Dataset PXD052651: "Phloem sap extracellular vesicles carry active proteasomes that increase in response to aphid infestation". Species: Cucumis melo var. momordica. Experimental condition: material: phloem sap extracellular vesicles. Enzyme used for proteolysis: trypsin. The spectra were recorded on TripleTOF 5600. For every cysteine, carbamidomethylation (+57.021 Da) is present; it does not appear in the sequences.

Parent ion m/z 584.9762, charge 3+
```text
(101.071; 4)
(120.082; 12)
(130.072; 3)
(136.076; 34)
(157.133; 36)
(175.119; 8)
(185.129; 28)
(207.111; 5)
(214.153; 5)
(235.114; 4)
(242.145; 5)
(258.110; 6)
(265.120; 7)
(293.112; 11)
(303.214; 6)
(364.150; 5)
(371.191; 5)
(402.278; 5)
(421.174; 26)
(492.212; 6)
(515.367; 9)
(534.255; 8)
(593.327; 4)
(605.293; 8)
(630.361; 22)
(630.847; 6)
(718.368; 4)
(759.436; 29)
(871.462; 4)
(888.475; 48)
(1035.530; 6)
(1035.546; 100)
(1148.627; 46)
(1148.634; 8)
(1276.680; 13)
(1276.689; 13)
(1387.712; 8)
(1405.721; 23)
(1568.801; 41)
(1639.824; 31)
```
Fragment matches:
- y1, 175.119
- y2, 303.214
- y3, 402.278
- y4, 515.367
- y6, 759.436
- y7, 888.475
- y8, 1035.546
- y9, 1148.634
- y10, 1276.689
- y11, 1405.721
- y12, 1568.801
- y13, 1639.824
- b2, 185.129
- b5, 605.293
- b6, 718.368
- y7-NH3, 871.462
- y11-H2O, 1387.712
- a2, 157.133
- int. EQ, 258.110
- int. YE-CO, 265.120
- int. YE, 293.112
- int. AYE, 364.150
- int. EQL, 371.191
- int. YEQ, 421.174
- int. YEQL, 534.255
- immonium Q, 101.071
- immonium F, 120.082
- immonium Y, 136.076
Top candidate: IAYEQLFEEDLVKR (99%)
Molecular formula: C80H125N19O25
Explained intensity: 81%
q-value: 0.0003
Protein match: Annexin (E5676_scaffold475G002990, A0A5A7SVT2)
Location: 61-74
Stretches of unproven order: E9-D10